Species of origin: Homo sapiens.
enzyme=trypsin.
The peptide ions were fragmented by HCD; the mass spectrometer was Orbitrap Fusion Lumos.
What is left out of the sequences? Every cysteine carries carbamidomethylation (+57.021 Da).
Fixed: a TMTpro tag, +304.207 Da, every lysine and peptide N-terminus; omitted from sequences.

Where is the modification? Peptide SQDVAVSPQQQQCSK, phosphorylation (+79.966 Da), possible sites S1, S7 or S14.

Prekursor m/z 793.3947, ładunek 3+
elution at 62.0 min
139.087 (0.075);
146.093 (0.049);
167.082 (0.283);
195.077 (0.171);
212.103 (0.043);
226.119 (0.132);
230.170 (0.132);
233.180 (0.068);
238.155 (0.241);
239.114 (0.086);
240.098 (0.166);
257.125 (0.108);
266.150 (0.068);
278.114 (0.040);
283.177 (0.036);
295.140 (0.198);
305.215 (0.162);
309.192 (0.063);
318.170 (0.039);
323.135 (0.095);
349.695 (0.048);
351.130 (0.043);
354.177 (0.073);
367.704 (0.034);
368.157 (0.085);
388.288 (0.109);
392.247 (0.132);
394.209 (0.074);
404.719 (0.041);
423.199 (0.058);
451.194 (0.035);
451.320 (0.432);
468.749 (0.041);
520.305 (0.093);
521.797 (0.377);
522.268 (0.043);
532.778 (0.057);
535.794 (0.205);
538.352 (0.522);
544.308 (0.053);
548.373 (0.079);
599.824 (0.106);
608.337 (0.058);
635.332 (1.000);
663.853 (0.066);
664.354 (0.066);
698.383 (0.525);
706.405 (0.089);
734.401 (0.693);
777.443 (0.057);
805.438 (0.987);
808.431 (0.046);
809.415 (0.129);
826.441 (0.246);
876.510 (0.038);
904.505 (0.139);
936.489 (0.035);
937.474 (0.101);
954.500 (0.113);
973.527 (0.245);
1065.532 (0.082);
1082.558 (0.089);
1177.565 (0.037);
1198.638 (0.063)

The site that agrees with b3 at 635.332, b4 at 734.401 and b5 at 805.438 is S7 and not S1. Take y2 at 538.352, y3 at 698.383 and y4 at 826.441: this evidence fits S7 and not S14. The site turns out to be S7: SQDVAVS(+79.97)PQQQQCSK.

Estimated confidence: very strong, 99%
Matched peaks: int(PQ) (226.119); int(QQ) (257.125); tag ion (305.215); y3 2+ (349.695); int(PQQ) (354.177); b1 (392.247); y4-H2O 2+ (404.719); y1 (451.320); y5-H2O 2+ (468.749); b2 (520.305); y6-H2O 2+ (532.778); y2 (538.352); b3 (635.332); y3 (698.383); a4 (706.405); b4 (734.401); a5 (777.443); b5 (805.438); y4-H2O (808.431); y4-NH3 (809.415); y4 (826.441); a6 (876.510); b6 (904.505); y5-H2O (936.489); y5-NH3 (937.474); y5 (954.500); b7-H3PO4 (973.527); y6-NH3 (1065.532); y6 (1082.558); b9-H3PO4 (1198.638)